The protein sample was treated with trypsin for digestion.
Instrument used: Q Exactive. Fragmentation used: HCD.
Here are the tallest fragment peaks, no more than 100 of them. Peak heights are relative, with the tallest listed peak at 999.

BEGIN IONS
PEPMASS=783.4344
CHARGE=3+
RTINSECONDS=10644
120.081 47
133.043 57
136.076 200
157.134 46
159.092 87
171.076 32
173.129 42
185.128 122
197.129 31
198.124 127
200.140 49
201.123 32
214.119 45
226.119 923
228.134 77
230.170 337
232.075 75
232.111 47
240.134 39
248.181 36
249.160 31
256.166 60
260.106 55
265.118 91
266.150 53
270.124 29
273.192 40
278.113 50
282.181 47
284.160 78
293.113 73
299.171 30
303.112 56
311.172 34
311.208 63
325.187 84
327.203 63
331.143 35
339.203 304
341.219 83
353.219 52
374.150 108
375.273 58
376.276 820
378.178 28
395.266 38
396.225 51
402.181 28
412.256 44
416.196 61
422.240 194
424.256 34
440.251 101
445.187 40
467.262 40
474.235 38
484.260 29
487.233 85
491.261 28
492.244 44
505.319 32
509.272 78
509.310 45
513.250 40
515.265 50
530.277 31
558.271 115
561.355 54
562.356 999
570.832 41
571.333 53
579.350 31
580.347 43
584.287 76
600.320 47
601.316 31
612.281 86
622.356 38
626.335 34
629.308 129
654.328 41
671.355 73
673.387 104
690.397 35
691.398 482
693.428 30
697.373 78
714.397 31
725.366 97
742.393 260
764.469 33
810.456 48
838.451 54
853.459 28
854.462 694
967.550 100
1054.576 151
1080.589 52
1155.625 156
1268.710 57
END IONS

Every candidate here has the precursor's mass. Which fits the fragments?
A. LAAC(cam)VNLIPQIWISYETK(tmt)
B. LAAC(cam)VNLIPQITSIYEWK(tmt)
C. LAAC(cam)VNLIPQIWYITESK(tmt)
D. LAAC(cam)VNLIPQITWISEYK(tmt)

B - LAAC(cam)VNLIPQITSIYEWK(tmt).

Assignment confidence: 0.99
Interpreted peaks: 376.276 y1; 562.356 y2; 691.398 y3; 854.462 y4; 967.550 y5; 1054.576 y6; 1155.625 y7; 1268.710 y8; 185.128 b2; 256.166 b3; 416.196 b4; 515.265 b5; 629.308 b6; 742.393 b7; 1080.589 b10; 673.387 y3-H2O; 612.281 b6-NH3; 725.366 b7-NH3; 838.451 b8-NH3; 157.134 a2; 601.316 a6; 714.397 a7; 173.129 SI-CO internal; 198.124 PQ-CO internal; 200.140 NL-CO internal; 201.123 SI internal; 214.119 VN internal; 226.119 PQ internal; 228.134 NL internal; 232.075 AC(cam) internal; 232.111 C(cam)V-CO internal; 260.106 C(cam)V internal; 265.118 YE-CO internal; 293.113 YE internal; 303.112 AAC(cam) internal; 327.203 VNL internal; 331.143 AC(cam)V internal; 339.203 IPQ internal; 341.219 NLI internal; 374.150 C(cam)VN internal; 402.181 AAC(cam)V internal; 440.251 PQIT internal; 445.187 AC(cam)VN internal; 487.233 C(cam)VNL internal; 133.043 imm C(cam); 136.076 imm Y; 159.092 imm W; 230.170 intact tag